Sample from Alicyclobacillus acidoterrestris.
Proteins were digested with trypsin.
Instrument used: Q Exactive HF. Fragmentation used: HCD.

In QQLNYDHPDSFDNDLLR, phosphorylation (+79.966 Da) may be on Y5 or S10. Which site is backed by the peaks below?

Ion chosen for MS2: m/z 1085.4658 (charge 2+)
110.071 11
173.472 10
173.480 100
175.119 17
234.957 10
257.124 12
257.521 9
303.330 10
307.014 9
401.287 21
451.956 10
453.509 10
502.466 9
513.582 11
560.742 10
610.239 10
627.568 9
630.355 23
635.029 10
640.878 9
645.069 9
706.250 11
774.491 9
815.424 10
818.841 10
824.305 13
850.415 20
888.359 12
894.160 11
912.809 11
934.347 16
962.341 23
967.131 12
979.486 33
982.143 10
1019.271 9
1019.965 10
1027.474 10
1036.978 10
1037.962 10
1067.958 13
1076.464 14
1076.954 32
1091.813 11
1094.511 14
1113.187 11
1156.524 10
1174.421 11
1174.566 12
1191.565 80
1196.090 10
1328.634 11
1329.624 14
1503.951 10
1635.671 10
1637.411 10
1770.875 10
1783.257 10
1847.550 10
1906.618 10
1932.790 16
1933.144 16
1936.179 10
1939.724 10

The fragment evidence, y8 at 979.486, y9 at 1094.511 and y10 at 1191.565, agrees with Y5 but not with S10. QQLNY[Phospho]DHPDSFDNDLLR, modified at Y5.

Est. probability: 99%
Assignments: 175.12 y1, 401.29 y3, 630.36 y5, 979.49 y8, 1094.51 y9, 1191.57 y10, 1328.63 y11, 257.12 b2, 824.31 b6-H2O, 962.34 b7-NH3, 1174.42 b9-NH3, 1076.46 p-H2O^2, 1076.95 p-NH3^2, 110.07 imm. H